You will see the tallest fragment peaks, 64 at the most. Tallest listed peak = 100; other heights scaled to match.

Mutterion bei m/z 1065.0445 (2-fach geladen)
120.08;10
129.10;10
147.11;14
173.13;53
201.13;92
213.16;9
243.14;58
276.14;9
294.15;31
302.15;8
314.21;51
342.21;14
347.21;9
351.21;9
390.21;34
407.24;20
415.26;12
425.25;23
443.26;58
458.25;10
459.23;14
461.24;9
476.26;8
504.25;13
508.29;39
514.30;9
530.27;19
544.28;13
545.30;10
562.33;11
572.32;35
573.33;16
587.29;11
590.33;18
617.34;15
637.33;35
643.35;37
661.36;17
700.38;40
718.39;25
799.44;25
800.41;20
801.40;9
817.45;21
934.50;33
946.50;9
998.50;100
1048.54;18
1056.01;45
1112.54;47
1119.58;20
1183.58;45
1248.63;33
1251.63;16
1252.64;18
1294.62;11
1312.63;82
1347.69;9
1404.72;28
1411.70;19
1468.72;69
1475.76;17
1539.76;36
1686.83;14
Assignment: TVLEFAGVEANPTYETLM[Oxidation]K
Probability correct: 99%
Also possible: -
Formula: C95H149N21O32S
Monoisotopic mass: 2128.0398 Da
Precursor mass error: +16.3 ppm
Intensity explained: 84%
Bonds covered: 15 of 18
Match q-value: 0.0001
Residues the ladder does not order: T1-V2, P12-Y14
Peak annotations: 120.08 Imm-F | 129.10 y1-H2O | 147.11 y1 | 173.13 a2 | 201.13 b2 | 213.16 int VL | 243.14 int LE | 276.14 y2-H2O | 294.15 y2 | 314.21 b3 | 342.21 int VLE | 390.21 y3-NH3 | 407.24 y3 | 415.26 a4 | 425.25 b4-H2O | 443.26 b4 | 508.29 y4 | 562.33 a5 | 572.32 b5-H2O | 573.33 y5-CH4SO | 590.33 b5 | 637.33 y5 | 643.35 b6-H2O | 661.36 b6 | 700.38 b7-H2O | 718.39 b7 | 799.44 b8-H2O | 817.45 b8 | 934.50 y8-CH4SO | 946.50 b9 | 998.50 y8 | 1048.54 y9-CH4SO | 1112.54 y9 | 1119.58 y10-CH4SO | 1183.58 y10 | 1248.63 y11-CH4SO | 1294.62 y11-H2O | 1312.63 y11 | 1347.69 y12-CH4SO | 1404.72 y13-CH4SO | 1411.70 y12 | 1468.72 y13 | 1475.76 y14-CH4SO | 1539.76 y14 | 1686.83 y15

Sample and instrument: Sample details: material: bacterial cells; medium: meat simulation medium; time: exponential growth phase. Digestion protease: trypsin. The peptide ions were fragmented by HCD; the mass spectrometer was Q Exactive HF-X.